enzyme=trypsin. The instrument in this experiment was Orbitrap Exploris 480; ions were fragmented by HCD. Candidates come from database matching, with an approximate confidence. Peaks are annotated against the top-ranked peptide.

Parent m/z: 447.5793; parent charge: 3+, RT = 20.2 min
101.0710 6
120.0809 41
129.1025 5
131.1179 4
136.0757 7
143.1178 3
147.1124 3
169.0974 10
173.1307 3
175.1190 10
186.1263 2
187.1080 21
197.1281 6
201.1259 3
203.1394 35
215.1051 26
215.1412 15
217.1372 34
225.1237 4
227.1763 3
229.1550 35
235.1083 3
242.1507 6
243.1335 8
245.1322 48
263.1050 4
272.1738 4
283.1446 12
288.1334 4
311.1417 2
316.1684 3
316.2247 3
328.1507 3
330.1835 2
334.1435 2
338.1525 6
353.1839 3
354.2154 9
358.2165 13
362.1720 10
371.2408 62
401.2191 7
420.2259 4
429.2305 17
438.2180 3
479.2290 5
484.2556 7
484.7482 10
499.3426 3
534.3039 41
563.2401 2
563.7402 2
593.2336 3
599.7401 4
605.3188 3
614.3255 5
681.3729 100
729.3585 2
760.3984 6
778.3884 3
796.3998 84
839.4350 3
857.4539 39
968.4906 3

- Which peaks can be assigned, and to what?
  147.1124 (y1 +K) | 420.2259 (y3 +WS) | 760.3984 (y6 +PKD) | 857.4539 (y7 +P) | 429.2305 (y7++) | 614.3255 (y10++ +EIQ) | 243.1335 (b2 +LE) | 129.1025 (y1-H2O) | 839.4350 (y7-H2O) | 968.4906 (y8-NH3) | 484.2556 (y8-H2O++) | 484.7482 (y8-NH3++) | 605.3188 (y10-H2O++) | 225.1237 (b2-H2O) | 215.1412 (a2) | 101.0710 (immonium Q)

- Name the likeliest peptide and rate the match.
  1) LEIQPPKDWSK [very strong, 99%]

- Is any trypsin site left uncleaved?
  Missed cleavages: 1; C-terminal to K7.

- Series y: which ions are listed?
  y1, y3, y6, y7 and y10.

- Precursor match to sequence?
  Computed m/z 447.5785, giving +1.8 ppm error.